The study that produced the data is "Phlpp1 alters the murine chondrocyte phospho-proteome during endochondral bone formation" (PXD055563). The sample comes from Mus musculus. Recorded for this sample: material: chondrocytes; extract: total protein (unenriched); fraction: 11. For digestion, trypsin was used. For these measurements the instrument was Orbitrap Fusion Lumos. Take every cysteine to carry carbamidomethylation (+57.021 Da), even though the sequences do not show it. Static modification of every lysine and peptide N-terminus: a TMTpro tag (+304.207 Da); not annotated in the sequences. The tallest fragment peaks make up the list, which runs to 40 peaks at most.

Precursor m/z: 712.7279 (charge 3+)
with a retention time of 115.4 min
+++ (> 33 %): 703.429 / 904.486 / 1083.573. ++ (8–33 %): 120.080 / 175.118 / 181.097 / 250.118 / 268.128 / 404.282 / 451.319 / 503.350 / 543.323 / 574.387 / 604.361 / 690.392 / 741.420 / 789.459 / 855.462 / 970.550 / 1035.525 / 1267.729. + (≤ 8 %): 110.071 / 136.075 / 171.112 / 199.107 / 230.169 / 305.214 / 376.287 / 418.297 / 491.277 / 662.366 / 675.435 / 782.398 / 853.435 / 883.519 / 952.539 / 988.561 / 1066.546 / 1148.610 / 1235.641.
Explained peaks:
ion	m/z
y1 +R	175.118
y5	543.323
y6 +F	690.392
y7 +V	789.459
y8 +D	904.486
y9 +M	1035.525
y10 +L	1148.610
y11 +S	1235.641
b1 +V	404.282
b2 +V	503.350
b3 +A	574.387
b4 +E	703.429
b7 +PTS	988.561
b6-H2O	883.519
b7-H2O	970.550
a1	376.287
a4	675.435
internal VA	171.112
internal PT-H2O	181.097
internal PT	199.107
imm(F)	120.080
tag ion	305.214
Peptide call: VVAEPTSLMDVFPTVAR (prob. 99%)
Elemental formula: C90[13C]7H159N21[15N]2O28S | Precursor mass error: -0.1 ppm | Share of listed intensity explained: 65% | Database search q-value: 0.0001 | From protein: Steryl-sulfatase (Sts, P50427) | Residues: 401-417 | Taxon: Mus musculus | Stretches of unproven order: P5-T6, P13-A16